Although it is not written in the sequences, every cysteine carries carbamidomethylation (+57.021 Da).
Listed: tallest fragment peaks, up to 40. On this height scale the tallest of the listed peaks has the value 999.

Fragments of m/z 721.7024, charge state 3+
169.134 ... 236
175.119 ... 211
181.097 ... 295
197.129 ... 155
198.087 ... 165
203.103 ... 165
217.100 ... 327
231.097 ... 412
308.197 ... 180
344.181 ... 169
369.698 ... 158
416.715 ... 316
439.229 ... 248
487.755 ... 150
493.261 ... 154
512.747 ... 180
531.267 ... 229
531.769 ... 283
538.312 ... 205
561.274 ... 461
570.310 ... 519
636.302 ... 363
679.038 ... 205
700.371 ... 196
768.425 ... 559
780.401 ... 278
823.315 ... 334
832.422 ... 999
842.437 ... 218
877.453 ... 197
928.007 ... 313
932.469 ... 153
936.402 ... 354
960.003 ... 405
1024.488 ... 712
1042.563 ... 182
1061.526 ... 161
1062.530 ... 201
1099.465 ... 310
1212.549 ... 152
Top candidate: M[+15.9949]PPTARPGAEPPLPVAAAM[+15.9949]EK (90%)
PTMs: oxidation on M1 and oxidation on M19 | Intensity explained: 57% | Cleavages seen: 5 of 20 | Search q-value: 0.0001
Ion assignments:
169.134 ... 236 <internal PV-28>
175.119 ... 211 <?>
181.097 ... 295 <b2-64>
197.129 ... 155 <internal PV>
198.087 ... 165 <?>
203.103 ... 165 <?>
217.100 ... 327 <a2>
231.097 ... 412 <?>
308.197 ... 180 <internal PPL>
344.181 ... 169 <?>
369.698 ... 158 <?>
416.715 ... 316 <y8^2>
439.229 ... 248 <?>
487.755 ... 150 <?>
493.261 ... 154 <?>
512.747 ... 180 <b10^2>
531.267 ... 229 <?>
531.769 ... 283 <?>
538.312 ... 205 <y11-64^2>
561.274 ... 461 <b11^2>
570.310 ... 519 <y11^2>
636.302 ... 363 <y6>
679.038 ... 205 <?>
700.371 ... 196 <parent-64^3>
768.425 ... 559 <y8-64>
780.401 ... 278 <?>
823.315 ... 334 <?>
832.422 ... 999 <y8>
842.437 ... 218 <?>
877.453 ... 197 <?>
928.007 ... 313 <y19-64^2>
932.469 ... 153 <?>
936.402 ... 354 <?>
960.003 ... 405 <y19^2>
1024.488 ... 712 <b10>
1042.563 ... 182 <y10>
1061.526 ... 161 <?>
1062.530 ... 201 <?>
1099.465 ... 310 <?>
1212.549 ... 152 <?>

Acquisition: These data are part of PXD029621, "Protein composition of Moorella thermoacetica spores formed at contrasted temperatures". In terms of species, the sample is from Moorella thermoacetica ATCC 39073. Proteins were digested with trypsin. Instrument: Exactive Plus, HCD.